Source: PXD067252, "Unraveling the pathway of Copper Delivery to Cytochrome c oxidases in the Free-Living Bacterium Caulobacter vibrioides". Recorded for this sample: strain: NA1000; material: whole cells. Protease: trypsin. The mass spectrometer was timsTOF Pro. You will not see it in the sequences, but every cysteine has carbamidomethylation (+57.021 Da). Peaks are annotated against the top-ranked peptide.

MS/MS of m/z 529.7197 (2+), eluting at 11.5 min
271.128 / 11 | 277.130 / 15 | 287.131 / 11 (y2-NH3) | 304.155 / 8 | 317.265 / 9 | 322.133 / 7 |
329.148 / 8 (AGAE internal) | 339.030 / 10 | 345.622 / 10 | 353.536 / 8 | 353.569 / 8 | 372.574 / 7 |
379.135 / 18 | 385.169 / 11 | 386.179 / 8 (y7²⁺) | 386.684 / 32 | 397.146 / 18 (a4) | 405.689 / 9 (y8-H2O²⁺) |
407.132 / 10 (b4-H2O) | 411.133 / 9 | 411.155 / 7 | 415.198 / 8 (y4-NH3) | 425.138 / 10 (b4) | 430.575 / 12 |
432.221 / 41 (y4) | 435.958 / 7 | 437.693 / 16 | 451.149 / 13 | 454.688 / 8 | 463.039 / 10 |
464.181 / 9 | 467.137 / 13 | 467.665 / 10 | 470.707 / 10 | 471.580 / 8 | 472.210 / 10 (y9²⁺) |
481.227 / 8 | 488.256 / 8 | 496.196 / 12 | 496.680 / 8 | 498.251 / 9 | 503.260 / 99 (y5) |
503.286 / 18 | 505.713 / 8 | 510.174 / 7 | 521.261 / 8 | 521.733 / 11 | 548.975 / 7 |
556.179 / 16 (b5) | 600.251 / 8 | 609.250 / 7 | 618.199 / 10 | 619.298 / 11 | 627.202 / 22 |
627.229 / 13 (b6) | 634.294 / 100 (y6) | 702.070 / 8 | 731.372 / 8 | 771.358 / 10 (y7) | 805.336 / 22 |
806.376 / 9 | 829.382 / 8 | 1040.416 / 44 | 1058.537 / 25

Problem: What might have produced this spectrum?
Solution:
1. DDGHMAGAER, 0.99

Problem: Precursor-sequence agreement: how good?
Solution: By calculation the m/z is 529.7196, which means an error of +0.1 ppm.

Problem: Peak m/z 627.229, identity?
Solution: It is b6 at m/z 627.229: the first 6 residues (DDGHMA), charge 1+.